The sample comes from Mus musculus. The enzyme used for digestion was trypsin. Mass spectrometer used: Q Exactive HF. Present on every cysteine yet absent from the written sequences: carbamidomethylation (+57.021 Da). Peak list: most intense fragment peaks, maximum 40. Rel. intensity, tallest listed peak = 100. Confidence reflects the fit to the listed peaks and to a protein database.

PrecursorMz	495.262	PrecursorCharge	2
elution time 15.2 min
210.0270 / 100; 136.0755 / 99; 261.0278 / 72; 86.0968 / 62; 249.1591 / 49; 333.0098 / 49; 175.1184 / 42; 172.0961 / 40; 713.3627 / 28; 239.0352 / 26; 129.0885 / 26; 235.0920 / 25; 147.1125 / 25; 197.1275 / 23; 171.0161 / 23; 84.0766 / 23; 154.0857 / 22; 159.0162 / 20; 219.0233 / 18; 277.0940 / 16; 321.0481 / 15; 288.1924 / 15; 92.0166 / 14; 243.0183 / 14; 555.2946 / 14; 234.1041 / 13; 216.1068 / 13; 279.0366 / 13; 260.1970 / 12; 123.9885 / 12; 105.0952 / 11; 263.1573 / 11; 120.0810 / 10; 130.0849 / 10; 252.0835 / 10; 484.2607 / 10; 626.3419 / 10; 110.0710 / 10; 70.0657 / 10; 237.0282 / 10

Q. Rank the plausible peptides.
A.
1. LYSAAATHR [near certain, 99%]

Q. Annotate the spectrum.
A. 86.0968 (imm. L/I), 110.0710 (imm. H), 136.0755 (imm. Y), 175.1184 (y1), 249.1591 (a2), 484.2607 (y4), 555.2946 (y5), 626.3419 (y6), 713.3627 (y7)

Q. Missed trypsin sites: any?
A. There are none.